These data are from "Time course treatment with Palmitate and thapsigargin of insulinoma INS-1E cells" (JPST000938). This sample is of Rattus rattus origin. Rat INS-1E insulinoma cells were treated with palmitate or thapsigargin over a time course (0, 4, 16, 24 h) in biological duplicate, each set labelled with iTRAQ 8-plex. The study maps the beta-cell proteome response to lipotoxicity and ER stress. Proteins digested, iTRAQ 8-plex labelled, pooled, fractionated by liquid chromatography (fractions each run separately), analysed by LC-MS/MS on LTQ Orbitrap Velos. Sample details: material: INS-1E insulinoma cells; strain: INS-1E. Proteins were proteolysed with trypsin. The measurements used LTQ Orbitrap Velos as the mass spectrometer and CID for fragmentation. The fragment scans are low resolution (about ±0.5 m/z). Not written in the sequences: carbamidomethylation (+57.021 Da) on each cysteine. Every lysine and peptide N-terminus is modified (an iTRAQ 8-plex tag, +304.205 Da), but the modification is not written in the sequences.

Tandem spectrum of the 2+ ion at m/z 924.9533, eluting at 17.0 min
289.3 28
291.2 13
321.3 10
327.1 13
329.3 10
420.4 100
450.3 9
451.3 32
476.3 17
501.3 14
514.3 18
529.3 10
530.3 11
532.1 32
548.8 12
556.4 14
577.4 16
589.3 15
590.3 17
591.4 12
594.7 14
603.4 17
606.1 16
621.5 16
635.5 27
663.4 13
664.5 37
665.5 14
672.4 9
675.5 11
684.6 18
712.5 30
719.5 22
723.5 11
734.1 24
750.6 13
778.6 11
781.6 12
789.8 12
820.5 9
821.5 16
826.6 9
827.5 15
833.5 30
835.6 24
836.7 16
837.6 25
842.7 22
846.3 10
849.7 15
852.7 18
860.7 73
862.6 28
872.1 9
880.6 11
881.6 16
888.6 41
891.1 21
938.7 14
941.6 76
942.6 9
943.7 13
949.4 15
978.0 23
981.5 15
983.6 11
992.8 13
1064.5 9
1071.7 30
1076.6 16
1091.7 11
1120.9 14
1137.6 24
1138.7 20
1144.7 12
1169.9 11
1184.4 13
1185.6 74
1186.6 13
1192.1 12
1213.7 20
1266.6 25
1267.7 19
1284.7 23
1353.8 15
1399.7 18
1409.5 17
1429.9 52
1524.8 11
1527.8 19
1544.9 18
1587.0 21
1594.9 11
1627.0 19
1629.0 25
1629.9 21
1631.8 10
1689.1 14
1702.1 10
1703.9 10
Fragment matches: 420.4: b1 | 941.6: b5 | 1185.6: b7 | 1429.9: y9 | 664.5: y3 | 451.3: y1 | 712.5: b3 | 1266.6: y8 or b8-H2O | 1137.6: y7 | 1284.7: b8 | 1138.7: y7 iso1 | 665.5: y3 iso1 | 1186.6: b7 iso1 | 942.6: b5 iso1 | 826.6: b4
Interpretation: DYENDEDVNK
Confidence in the match: 0.99
Monoisotopic mass: 1847.8999 Da | Cleavages seen: 7 of 9 | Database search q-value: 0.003 | Measured neutral mass: 1847.892 Da | Order not shown by the fragments: Y2-E3, E6-D7